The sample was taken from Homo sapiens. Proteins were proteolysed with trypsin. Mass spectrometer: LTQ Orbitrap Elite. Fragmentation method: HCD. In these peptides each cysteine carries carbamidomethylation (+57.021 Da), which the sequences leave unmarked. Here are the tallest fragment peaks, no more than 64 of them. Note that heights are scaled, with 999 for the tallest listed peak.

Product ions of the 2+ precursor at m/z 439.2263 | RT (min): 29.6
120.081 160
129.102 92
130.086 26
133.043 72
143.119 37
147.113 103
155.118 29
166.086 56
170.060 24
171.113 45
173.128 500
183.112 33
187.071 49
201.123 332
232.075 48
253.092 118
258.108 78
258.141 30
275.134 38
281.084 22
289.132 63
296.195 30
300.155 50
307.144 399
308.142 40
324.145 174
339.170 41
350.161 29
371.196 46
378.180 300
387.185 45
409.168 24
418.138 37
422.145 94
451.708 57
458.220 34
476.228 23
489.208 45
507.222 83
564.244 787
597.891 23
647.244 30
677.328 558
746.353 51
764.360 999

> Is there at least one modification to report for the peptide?
No.

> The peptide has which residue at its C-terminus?
K, lysine.

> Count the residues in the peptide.
Length: 8 residues.

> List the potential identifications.
ISLGEACK, probability 99%

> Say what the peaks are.
y1: 147.113
y2: 307.144
y3: 378.180
y4: 507.222
y5: 564.244
y6: 677.328
y6^2+: 339.170
y7: 764.360
b2: 201.123
y1-H2O: 129.102
y1-NH3: 130.086
y2-H2O: 289.132
y4-H2O: 489.208
y7-H2O: 746.353
b2-H2O: 183.112
b3-H2O: 296.195
a2: 173.128
internal LG-CO: 143.119
internal LG: 171.113
internal GE: 187.071
internal AC: 232.075
internal GEA: 258.108
internal LGE: 300.155
internal SLGE: 387.185
internal GEAC: 418.138
imm C(cam): 133.043

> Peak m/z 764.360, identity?
Peak m/z 764.360 -> y7: the last 7 residues (SLGEACK), charge 1+.